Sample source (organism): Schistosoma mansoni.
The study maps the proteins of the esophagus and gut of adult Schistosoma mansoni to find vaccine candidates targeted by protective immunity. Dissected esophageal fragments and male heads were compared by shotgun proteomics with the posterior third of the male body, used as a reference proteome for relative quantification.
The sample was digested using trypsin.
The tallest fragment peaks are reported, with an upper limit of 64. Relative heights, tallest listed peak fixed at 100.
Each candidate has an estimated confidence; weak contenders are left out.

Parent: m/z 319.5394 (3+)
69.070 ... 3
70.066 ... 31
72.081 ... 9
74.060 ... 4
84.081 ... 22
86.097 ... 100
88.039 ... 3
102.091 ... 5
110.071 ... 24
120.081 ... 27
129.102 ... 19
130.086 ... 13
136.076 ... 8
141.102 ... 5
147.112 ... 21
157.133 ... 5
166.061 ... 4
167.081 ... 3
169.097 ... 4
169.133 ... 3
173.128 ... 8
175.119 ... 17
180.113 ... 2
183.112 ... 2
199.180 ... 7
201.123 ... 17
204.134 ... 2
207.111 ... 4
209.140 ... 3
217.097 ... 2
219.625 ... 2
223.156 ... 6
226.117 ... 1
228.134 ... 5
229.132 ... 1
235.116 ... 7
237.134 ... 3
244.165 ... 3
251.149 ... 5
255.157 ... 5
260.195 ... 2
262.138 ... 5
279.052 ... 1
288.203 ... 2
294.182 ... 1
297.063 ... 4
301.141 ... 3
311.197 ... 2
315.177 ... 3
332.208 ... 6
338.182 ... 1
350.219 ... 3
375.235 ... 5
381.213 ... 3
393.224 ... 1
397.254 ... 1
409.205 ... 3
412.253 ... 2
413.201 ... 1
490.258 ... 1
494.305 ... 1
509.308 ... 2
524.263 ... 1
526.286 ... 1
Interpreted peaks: 147.112 y(1) +K; 74.060 y(1)++; 260.195 y(2) +L; 397.254 y(3) +H; 494.305 y(4) +P; 237.134 b(2) +HV; 350.219 b(3) +L; 129.102 y(1)-H2O; 130.086 y(1)-NH3; 332.208 b(3)-H2O; 209.140 a(2); 223.156 int. HL-CO; 251.149 int. HL; 70.066 P immonium; 72.081 V immonium; 84.081 K-NH3 immonium; 86.097 L/I immonium; 110.071 H immonium
Top hit: HVLLPHLK
How sure: 98%
Other contenders: none close
Modifications: none; Calculated mass: 955.5967 Da; Precursor mass error: -0.4 ppm; Explained intensity: 58%; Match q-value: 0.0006; Organism: Schistosoma mansoni; Precursor neutral mass: 955.596 Da